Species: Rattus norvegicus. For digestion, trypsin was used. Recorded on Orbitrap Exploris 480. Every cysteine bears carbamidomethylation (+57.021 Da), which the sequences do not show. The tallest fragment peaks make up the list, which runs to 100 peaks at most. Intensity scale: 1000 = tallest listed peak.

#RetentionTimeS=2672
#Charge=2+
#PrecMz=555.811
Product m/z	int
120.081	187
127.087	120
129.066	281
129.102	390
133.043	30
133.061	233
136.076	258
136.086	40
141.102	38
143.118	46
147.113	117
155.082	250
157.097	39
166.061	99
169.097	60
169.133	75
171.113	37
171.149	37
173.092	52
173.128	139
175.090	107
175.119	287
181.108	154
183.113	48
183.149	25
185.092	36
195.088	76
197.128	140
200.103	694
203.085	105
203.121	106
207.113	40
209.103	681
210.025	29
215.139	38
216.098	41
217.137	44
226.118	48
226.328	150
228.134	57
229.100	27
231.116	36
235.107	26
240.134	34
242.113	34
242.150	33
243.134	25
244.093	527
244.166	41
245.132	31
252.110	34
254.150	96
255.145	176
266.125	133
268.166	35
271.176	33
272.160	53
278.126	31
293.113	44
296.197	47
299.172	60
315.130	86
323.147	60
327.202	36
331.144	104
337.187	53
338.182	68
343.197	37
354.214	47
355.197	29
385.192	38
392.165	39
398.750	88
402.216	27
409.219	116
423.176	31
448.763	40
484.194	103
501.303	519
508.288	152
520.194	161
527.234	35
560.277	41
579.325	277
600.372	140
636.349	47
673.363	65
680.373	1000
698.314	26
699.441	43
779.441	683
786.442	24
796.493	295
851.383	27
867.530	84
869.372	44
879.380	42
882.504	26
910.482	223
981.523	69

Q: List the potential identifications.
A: DQAPVVPGSLK - near certain

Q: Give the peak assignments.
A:
mz,ion
244.093,b2
501.303,y5
129.102,y1-H2O
796.493,y8
600.372,y6
147.113,y1
398.750,y8(2+)
315.130,b3
867.530,y9
699.441,y7
216.098,a2
242.150,y5-H2O(2+)
Further peaks fit a co-eluting peptide: GAAMVTAVAYR (2+), giving b2 129.066, y1 175.119, b3 200.103, b4 331.144, y2 338.182, y3 409.219, y4 508.288, y5 579.325, y6 680.373, y7 779.441, y8 910.482, y9 981.523